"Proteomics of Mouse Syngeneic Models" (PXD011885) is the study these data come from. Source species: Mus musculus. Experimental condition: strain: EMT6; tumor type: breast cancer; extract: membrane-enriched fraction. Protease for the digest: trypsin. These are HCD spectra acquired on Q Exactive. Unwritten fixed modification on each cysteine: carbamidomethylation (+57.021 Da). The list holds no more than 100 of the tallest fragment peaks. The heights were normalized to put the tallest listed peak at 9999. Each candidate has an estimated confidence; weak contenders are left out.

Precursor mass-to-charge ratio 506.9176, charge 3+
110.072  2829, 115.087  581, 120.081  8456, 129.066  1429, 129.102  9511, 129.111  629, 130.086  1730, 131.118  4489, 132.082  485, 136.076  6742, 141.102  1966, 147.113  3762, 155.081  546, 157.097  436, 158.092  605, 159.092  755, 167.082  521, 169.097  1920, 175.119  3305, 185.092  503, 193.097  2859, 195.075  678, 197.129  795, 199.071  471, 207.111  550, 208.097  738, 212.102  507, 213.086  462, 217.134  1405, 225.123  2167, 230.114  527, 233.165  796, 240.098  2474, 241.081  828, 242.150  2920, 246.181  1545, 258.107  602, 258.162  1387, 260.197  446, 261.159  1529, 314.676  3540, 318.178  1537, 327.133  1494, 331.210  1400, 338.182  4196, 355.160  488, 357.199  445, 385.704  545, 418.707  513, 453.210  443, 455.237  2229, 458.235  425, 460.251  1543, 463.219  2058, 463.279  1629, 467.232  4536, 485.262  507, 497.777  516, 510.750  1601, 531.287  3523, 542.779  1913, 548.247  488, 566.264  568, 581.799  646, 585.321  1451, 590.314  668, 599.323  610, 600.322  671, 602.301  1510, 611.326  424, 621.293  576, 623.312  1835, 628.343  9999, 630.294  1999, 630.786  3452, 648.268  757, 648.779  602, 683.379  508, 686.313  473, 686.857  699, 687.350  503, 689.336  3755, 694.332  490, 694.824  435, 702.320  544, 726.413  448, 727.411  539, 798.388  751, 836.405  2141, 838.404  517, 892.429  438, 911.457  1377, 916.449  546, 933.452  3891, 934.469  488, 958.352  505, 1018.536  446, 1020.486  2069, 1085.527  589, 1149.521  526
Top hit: LQQESPFSFHGNK, probability 99%
Calculated monoisotopic mass: 1517.7263 Da | Error: +3.1 ppm | Share of listed intensity explained: 40% | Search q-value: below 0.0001 | From protein: Nuclear pore complex protein Nup50 (Nup50, Q9JIH2) | Location: 230-242 | Taxon: Mus musculus | Observed mass: 1517.731 Da | Stretches of unproven order: L1-Q2
Fragment ions: 110.07 -> imm(H), 120.08 -> imm(F), 129.10 -> y1-18, 130.09 -> y1-17, 147.11 -> y1, 225.12 -> b2-17, 242.15 -> b2, 261.16 -> y2, 318.18 -> y3, 418.71 -> y7^2+, 455.24 -> y4, 467.23 -> y8^2+, 510.75 -> y9^2+, 566.26 -> y10-18^2+, 602.30 -> y5, 630.29 -> y11-18^2+, 630.79 -> y11-17^2+, 689.34 -> y6, 694.33 -> y12-18^2+, 694.82 -> y12-17^2+, 836.41 -> y7, 933.45 -> y8, 1020.49 -> y9, 1149.52 -> y10